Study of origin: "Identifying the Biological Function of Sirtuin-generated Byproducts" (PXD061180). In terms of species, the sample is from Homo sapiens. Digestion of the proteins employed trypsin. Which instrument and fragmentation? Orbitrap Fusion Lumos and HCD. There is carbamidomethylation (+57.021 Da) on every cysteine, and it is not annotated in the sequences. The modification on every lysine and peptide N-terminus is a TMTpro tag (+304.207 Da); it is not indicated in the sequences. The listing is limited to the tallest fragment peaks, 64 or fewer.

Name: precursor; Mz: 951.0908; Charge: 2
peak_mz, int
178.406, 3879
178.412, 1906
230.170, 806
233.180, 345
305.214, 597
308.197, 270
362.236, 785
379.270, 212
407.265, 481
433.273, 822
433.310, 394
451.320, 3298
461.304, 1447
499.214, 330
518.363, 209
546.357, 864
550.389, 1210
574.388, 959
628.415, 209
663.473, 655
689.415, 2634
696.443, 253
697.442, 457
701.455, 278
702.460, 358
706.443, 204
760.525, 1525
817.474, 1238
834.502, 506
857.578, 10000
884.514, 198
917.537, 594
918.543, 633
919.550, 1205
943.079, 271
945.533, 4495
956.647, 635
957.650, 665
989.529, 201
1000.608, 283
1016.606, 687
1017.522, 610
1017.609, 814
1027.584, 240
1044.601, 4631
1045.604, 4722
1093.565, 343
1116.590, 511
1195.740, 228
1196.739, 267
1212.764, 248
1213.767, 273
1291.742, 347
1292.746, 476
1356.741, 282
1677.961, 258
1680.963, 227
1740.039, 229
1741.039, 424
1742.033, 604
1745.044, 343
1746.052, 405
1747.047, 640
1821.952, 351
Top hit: GVLDQQVPPLVK, probability 0.99
Elemental formula: C75[13C]14H151N17[15N]4O23 | Calculated mass: 1900.1643 Da | Precursor error: +1.5 ppm | Source protein: Hereditary hemochromatosis protein (HFE, Q30201) | Taxon: Homo sapiens | Observed mass: 1900.167 Da | Residues the ladder does not order: none
Ions assigned: 305.214 -> cleaved tag | 308.197 -> internal PPL | 362.236 -> b1 | 407.265 -> internal VPPL | 433.310 -> a2 | 451.320 -> y1 | 461.304 -> b2 | 550.389 -> y2 | 574.388 -> b3 | 663.473 -> y3 | 689.415 -> b4 | 760.525 -> y4 | 817.474 -> b5 | 857.578 -> y5 | 917.537 -> a6 | 918.543 -> a6 isotope | 945.533 -> b6 | 956.647 -> y6 | 957.650 -> y6 isotope | 1016.606 -> a7 | 1017.609 -> a7 isotope | 1044.601 -> b7 | 1045.604 -> b7 isotope | 1195.740 -> y8-NH3 | 1196.739 -> y8-NH3 isotope | 1212.764 -> y8 | 1213.767 -> y8 isotope